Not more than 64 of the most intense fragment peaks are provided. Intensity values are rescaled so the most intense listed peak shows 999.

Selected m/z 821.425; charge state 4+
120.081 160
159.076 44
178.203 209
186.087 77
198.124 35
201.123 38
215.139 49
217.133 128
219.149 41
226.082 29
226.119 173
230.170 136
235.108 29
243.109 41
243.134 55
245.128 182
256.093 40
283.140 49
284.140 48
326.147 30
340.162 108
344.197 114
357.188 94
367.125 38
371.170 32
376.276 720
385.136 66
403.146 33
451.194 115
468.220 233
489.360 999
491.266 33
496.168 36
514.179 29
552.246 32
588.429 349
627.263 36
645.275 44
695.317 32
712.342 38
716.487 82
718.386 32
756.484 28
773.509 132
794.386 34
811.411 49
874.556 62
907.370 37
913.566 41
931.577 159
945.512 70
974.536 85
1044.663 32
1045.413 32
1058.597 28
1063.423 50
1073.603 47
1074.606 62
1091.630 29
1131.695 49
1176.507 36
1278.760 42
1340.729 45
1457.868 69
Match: LEDGTEFDSSLPQNQPFVFSLGTGQVIK[TMT6plex] (90%)
Molecular formula: C145[13C]4H229N34[15N]O48
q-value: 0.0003
Observed mass: 3281.671 Da
Order not fixed by the main ion series: L1-E2, D3-E6, F7-D8, S9-V18
Explained peaks:
* 120.081 = imm(F)
* 159.076 = internal GT
* 186.087 = internal GQ
* 198.124 = internal PQ-CO
* 201.123 = internal SL
* 215.139 = a2+
* 217.133 = internal PF-CO
* 226.119 = internal PQ
* 230.170 = cleaved tag
* 235.108 = internal FS
* 243.109 = internal QN
* 243.134 = b2+
* 245.128 = internal PF
* 340.162 = internal PQN
* 344.197 = internal PFV
* 371.170 = internal QNQ
* 376.276 = y1+
* 403.146 = internal EDGT
* 468.220 = internal PQNQ
* 489.360 = y2+
* 491.266 = internal PFVF
* 588.429 = y3+
* 627.263 = b6-H2O+
* 645.275 = b6+
* 712.342 = internal PQNQPF
* 716.487 = y4+
* 756.484 = y5-NH3+
* 773.509 = y5+
* 874.556 = y6+
* 907.370 = b8+
* 913.566 = y7-H2O+
* 931.577 = y7+
* 1044.663 = y8+
* 1063.423 = b10-H2O+
* 1131.695 = y9+
* 1176.507 = b11-H2O+
* 1278.760 = y10+

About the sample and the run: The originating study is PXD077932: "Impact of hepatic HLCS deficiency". Species sampled: Mus musculus. The sample: run type: fraction series; material: liver; genotype: Hlcs floxed; time: 24 h fasted; tmt mix: eGFP-injected control and iCre-injected Hlcs liver knockout; fraction: 4. The proteins were cleaved with trypsin. Mass spectrometer: Orbitrap Fusion Lumos. Fragmentation method: HCD.